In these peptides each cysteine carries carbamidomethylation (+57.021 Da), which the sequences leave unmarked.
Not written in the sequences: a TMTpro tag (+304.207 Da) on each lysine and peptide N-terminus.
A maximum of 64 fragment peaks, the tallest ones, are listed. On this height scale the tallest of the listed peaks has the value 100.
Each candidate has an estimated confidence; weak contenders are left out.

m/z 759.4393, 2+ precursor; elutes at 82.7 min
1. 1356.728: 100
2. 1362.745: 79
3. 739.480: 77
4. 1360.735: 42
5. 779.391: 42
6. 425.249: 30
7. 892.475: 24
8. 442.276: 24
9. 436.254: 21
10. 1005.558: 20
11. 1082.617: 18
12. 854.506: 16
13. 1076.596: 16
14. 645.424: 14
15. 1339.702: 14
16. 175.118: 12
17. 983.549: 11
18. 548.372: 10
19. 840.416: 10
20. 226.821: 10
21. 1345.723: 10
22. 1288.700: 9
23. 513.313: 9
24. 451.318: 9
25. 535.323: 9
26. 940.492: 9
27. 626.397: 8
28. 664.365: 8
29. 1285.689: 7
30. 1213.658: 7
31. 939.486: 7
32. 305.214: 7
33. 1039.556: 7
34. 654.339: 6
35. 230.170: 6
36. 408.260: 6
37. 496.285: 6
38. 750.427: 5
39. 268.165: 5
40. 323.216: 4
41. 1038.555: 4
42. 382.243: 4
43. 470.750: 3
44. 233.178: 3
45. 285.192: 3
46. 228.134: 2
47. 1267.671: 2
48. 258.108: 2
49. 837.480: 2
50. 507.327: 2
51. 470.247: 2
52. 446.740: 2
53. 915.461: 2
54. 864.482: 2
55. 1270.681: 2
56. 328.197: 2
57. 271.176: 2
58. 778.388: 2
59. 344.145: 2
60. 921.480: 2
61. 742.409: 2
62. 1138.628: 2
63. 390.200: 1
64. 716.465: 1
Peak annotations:
175.118: y1
442.276: y4
513.313: y5
626.397: y6
739.480: y7
854.506: y8
983.549: y9
1082.617: y10
436.254: b1
535.323: b2
664.365: b3
779.391: b4
892.475: b5
1005.558: b6
1076.596: b7
271.176: y2-NH3
328.197: y3-NH3
425.249: y4-NH3
496.285: y5-NH3
837.480: y8-NH3
408.260: a1
507.327: a2
864.482: a5
750.427: parent-H2O^2
268.165: int PGL
344.145: int VED
305.214: cleaved tag
Ranked matches:
  MVEDILAPGLR - 0.99
Modifications: only the fixed ones
Formula: C61[13C]7H117N15[15N]2O19S
Share of listed intensity explained: 49%
Bonds covered: 8 of 10
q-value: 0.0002
Residues whose order the peaks leave open: P8-L10

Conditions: Proteins were subjected to digestion with trypsin. Recorded on Orbitrap Fusion Lumos.